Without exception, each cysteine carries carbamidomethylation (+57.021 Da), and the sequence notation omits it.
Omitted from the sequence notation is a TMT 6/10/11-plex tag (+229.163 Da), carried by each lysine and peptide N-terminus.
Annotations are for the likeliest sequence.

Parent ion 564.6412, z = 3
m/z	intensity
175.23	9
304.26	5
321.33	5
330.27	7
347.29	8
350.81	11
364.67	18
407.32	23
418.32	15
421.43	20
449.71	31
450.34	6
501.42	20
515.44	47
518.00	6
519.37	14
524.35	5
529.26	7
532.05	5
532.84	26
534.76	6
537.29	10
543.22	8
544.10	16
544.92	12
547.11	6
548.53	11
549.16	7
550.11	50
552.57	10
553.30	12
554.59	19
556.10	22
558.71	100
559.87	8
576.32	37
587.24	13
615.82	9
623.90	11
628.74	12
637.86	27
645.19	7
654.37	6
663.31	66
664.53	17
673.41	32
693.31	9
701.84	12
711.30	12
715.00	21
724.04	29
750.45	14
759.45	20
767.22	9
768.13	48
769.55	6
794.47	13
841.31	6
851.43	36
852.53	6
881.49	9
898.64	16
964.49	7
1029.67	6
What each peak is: {"y1+ +R": 175.23, "y3+ +TA": 347.29, "y4+ +A": 418.32, "y5+ +T": 519.37, "y6+ +G": 576.32, "y7+ +S": 663.31, "y8+ +M": 794.47, "y9+ +G": 851.43, "y10+ +L": 964.49, "b4++": 321.33, "b5++ +S": 364.67, "b6++ +L": 421.43, "b7+ +G": 898.64, "b7++": 449.71, "b8+ +M": 1029.67, "b8++": 515.44, "b10++ +SG": 587.24, "b11++ +T": 637.86, "b12++ +A": 673.41, "b13++ +T": 724.04, "b14++ +A": 759.45, "y3-NH3+": 330.27, "b9-H2O++": 550.11, "b13-H2O++": 715.00, "b14-H2O++": 750.45, "y9+ isotope": 852.53}
Peptide call: RPASSLGMSGTATAR, probability 0.99
PTMs: only the fixed ones; Mass error: +1.8 ppm; Explained intensity: 52%; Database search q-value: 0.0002; Source protein: C2 domain-containing protein (PAPYR_5047, A0ABQ8UQL4); Neutral mass: 1690.902 Da

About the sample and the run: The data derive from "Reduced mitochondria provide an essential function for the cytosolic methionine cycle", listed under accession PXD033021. Sample origin: Paratrimastix pyriformis. The sample: material: cells; tmt channels: differential centrifugation subcellular fractions (LOPIT). Digest: trypsin. Spectra were recorded on Orbitrap Fusion using CID fragmentation. Fragment masses are of low resolution, good to about 0.5 m/z.